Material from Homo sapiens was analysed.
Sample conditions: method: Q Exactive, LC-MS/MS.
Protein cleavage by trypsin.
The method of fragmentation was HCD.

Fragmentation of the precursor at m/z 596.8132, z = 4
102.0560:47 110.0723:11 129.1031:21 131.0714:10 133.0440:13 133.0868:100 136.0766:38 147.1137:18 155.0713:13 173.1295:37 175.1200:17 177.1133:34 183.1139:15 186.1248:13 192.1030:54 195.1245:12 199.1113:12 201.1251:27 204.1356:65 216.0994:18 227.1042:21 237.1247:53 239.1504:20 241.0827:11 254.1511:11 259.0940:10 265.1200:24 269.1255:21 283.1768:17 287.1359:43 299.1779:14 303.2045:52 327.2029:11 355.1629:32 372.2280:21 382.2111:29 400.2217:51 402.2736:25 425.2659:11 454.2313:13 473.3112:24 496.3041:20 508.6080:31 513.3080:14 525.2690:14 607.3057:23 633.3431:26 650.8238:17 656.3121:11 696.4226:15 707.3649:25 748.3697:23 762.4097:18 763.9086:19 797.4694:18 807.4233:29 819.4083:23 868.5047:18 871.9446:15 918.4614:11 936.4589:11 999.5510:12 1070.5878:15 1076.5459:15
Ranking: {"ISAGAIEESILSHGTVADC[Carbamidomethyl]AVVGK": "99%"}
Formula: C101H170N28O36S
Mass error: +7.7 ppm
Explained intensity: 53%
Protein: Acyl-CoA synthetase short-chain family member 3, mitochondrial (ACSS3, Q9H6R3)
Organism: Homo sapiens
Stretches of unproven order: I1-S2, A3-A5, G14-V16
Labelled peaks: 147.1137: y1 +K; 204.1356: y2 +G; 303.2045: y3 +V; 402.2736: y4 +V; 473.3112: y5 +A; 633.3431: y6 +C[Carbamidomethyl]; 748.3697: y7 +D; 819.4083: y8 +A; 1076.5459: y11 +GTV; 607.3057: y12++ +H; 650.8238: y13++ +S; 707.3649: y14++ +L; 763.9086: y15++ +I; 807.4233: y16++ +S; 871.9446: y17++ +E; 201.1251: b2 +IS; 400.2217: b5 +AGA; 513.3080: b6 +I; 129.1031: y1-H2O; 186.1248: y2-H2O; 183.1139: b2-H2O; 254.1511: b3-H2O; 382.2111: b5-H2O; 173.1295: a2; 372.2280: a5; 216.0994: internal-SAG; 241.0827: internal-EE-H2O; 259.0940: internal-EE; 287.1359: internal-SAGA; 327.2029: internal-AVVG; 102.0560: imm. E; 110.0723: imm. H; 133.0440: imm. C(cam)